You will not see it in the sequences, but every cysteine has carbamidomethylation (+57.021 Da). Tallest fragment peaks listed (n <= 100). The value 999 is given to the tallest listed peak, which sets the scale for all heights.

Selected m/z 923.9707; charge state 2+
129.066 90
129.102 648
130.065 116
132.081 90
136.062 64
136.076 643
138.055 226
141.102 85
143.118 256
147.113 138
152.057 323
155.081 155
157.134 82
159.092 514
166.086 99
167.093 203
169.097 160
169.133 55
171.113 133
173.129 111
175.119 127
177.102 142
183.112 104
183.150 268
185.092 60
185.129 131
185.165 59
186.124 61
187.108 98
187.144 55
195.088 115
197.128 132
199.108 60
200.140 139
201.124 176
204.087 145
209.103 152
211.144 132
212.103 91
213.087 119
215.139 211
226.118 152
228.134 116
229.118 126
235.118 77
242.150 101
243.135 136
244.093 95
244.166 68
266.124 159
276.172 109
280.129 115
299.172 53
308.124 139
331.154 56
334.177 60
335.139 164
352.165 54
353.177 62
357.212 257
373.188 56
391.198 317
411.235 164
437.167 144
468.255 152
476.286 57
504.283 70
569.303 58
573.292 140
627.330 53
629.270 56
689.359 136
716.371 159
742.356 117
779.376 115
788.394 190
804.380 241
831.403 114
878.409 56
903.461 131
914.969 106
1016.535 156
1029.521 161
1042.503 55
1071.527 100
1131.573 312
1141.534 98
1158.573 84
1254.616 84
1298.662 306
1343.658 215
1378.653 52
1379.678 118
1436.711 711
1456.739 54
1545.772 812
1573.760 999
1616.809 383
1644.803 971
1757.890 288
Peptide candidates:
  KFDLGQDVIDFTGHALA 0.99
Modified residues: none; Monoisotopic mass: 1845.9261 Da; Precursor error: +0.4 ppm; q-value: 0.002; Protein: Rab GDP dissociation inhibitor alpha (Gdi1, P50396); Protein positions: 174-190; Cleavage: one end was not made by the enzyme; Residues whose order the peaks leave open: K1-F2, G5-Q6
Assignments:
b14	1573.76
b15	1644.80
a14	1545.77
b13	1436.71
a15	1616.81
b3	391.20
b10	1131.57
b16	1757.89
b7	804.38
y13	1343.66
y4	411.24
y7	716.37
int(GHA)	266.12
b9	1016.54
y5	468.26
b6	689.36
y2-H2O	185.13
b8	903.46
b12	1379.68
y8	831.40
b2	276.17
precursor-H2O 2+	914.97
y11	1158.57
b4	504.28
y6	569.30
a4	476.29
b3-H2O	373.19
y14	1456.74
int(LGQ)	299.17

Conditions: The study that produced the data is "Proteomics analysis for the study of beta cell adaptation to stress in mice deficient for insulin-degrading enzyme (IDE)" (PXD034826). The sample originates from Mus musculus. Sample details: strain: NOD; material: pancreatic islets. Digest: trypsin. Instrument for these spectra: timsTOF. Fragment peaks have been charge-reduced to 1+ wherever their charge could be determined.